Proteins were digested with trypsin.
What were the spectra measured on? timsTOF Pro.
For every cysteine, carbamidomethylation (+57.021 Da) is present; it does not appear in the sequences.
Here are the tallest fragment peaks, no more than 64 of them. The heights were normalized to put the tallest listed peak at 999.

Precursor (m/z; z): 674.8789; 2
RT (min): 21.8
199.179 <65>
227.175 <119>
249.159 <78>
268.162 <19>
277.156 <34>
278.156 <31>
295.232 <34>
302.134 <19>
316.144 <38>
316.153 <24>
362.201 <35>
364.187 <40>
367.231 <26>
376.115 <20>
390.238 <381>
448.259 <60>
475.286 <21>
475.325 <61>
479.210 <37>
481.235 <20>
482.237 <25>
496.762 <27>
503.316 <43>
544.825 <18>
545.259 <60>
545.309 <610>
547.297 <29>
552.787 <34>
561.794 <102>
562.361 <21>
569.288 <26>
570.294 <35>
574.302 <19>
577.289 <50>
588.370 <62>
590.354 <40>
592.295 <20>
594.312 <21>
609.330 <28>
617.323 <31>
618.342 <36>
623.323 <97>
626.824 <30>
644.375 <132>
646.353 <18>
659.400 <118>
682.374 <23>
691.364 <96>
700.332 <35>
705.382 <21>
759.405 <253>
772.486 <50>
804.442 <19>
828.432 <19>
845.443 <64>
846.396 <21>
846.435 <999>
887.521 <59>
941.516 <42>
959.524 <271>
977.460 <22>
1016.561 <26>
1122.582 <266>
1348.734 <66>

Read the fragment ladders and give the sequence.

Precursor neutral mass is 1347.743 Da (m/z 674.8789, charge state 2+).

Beginning at water plus a proton (19.018), read the y ions from the C-terminus:
y2 278.156: +259.138 = a gap (could be K + M, in either order)
y4 448.259: +170.103 = a gap (could be A + V, or G + L/I, in either order)
y5 545.309: +97.050 = P
y6 644.375: +99.066 = V
y7 759.405: +115.030 = D
y8 846.435: +87.030 = S
y9 959.524: +113.089 = L/I
y10 1122.582: +163.058 = Y
Delta mass, final y ion to intact peptide (MH+): 226.17 = a gap consistent with L/I + L/I

The b ions, taken from the N-terminus, build up from a proton (1.007):
b2 227.175: +226.168 = a gap consistent with L/I + L/I
b3 390.238: +163.063 = Y
b4 503.316: +113.078 = L/I
b5 590.354: +87.038 = S
b6 705.382: +115.028 = D
b7 804.442: +99.060 = V

Putting the steps together: [226.168]YLSDVP[170.103][259.138]. This is not a full sequence. L stands for leucine or isoleucine, which have the same mass.

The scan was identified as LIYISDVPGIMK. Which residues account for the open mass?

226.168 Da is LI, whose residues add up to 226.168.
170.103 Da is GI, whose residues add up to 170.106.
259.138 Da is MK, whose residues add up to 259.135.
Peptide mass: 1347.747 Da (calculated).

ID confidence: 99%
Ions assigned: 278.156 = y(2)+, 448.259 = y(4)+, 545.309 = y(5)+, 644.375 = y(6)+, 759.405 = y(7)+, 846.435 = y(8)+, 959.524 = y(9)+, 1122.582 = y(10)+, 561.794 = y(10)++, 618.342 = y(11)++, 227.175 = b(2)+, 390.238 = b(3)+, 503.316 = b(4)+, 590.354 = b(5)+, 705.382 = b(6)+, 804.442 = b(7)+, 828.432 = y(8)-H2O+, 941.516 = y(9)-H2O+, 552.787 = y(10)-H2O++, 609.330 = y(11)-H2O++, 199.179 = a(2)+, 475.325 = a(4)+, 562.361 = a(5)+, 249.159 = internal IY-CO, 277.156 = internal IY, 302.134 = internal SDV, 364.187 = internal YIS, 367.231 = internal VPGI, 479.210 = internal YISD
Another precursor seems to contribute: AMMEDIAILTGGK (2+), giving 362.201 = y(4)+, 475.286 = y(5)+, 588.370 = y(6)+, 772.486 = y(8)+, 887.521 = y(9)+, 1016.561 = y(10)+